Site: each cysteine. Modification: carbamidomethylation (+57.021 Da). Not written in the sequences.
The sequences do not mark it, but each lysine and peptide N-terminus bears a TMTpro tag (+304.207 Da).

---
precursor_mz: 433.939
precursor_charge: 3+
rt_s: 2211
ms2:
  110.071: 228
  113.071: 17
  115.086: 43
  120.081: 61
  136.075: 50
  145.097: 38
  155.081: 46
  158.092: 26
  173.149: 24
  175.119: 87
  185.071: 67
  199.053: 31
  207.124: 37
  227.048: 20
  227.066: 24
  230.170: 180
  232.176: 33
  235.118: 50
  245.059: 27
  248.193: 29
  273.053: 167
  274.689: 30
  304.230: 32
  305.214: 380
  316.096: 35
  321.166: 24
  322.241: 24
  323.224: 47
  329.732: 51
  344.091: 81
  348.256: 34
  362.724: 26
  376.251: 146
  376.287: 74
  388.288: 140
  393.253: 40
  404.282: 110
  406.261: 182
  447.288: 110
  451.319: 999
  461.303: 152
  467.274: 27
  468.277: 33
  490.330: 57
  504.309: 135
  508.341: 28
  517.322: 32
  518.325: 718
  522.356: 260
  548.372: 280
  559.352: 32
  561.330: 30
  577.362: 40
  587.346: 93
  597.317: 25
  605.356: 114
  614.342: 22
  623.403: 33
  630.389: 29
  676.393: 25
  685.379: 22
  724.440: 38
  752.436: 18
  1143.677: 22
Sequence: VGGPHPK
P(correct): 70%
Competing matches: AAGTATAK picked at isotope +1 [15%]
Different peptides fit this precursor.
Measured neutral mass: 1298.795 Da
Matched peaks for the first candidate:
451.32 → y1+ +K
548.37 → y2+ +P
274.69 → y2++
404.28 → b1+ +V
461.30 → b2+ +G
518.33 → b3+ +G
752.44 → b5+ +PH
376.29 → a1+
490.33 → a3+
724.44 → a5+
155.08 → internal GP
207.12 → internal PH-CO
235.12 → internal PH
110.07 → imm H
305.21 → intact tag

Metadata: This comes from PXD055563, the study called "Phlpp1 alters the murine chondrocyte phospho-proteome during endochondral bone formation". Derived from Mus musculus. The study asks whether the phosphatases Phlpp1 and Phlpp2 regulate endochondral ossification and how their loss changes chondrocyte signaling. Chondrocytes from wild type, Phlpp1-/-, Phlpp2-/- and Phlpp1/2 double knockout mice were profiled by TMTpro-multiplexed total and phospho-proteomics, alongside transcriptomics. Recorded for this sample: material: chondrocytes; extract: total protein (unenriched); fraction: 11. Protease used: trypsin. MS/MS acquired on Orbitrap Fusion Lumos.